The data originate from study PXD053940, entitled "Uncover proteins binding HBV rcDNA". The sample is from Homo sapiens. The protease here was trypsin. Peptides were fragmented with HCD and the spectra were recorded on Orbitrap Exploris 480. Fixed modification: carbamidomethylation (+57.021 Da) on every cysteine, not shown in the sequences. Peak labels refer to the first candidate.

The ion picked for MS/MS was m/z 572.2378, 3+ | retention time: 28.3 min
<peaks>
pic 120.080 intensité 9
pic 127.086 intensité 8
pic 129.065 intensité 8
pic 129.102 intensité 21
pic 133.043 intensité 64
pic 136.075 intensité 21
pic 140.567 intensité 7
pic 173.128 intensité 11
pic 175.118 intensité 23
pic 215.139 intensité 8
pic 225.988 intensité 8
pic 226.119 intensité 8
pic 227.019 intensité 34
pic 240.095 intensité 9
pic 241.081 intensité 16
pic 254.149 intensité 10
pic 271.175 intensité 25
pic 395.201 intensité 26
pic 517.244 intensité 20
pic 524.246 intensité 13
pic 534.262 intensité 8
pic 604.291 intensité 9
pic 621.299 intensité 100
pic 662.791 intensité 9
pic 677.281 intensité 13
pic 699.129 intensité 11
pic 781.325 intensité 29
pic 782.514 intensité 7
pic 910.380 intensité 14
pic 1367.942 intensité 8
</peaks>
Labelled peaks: 175.118 is y1 +R; 395.201 is y3 +GY; 524.246 is y4 +E; 621.299 is y5 +P; 781.325 is y6 +C; 910.380 is y7 +E; 271.175 is b2 +(+43.01)-VK; 517.244 is b4 +MD; 677.281 is b5 +C; 254.149 is b2-NH3; 127.086 is b2-H2O²⁺; 133.043 is imm(C(cam)); 136.075 is imm(Y)
Assignment: (+43.01)-VKMDCQECPEGYR
Conf.: 75%
Also possible: VK(+43.01)MDCQECPEGYR (10%)
Taxon: Homo sapiens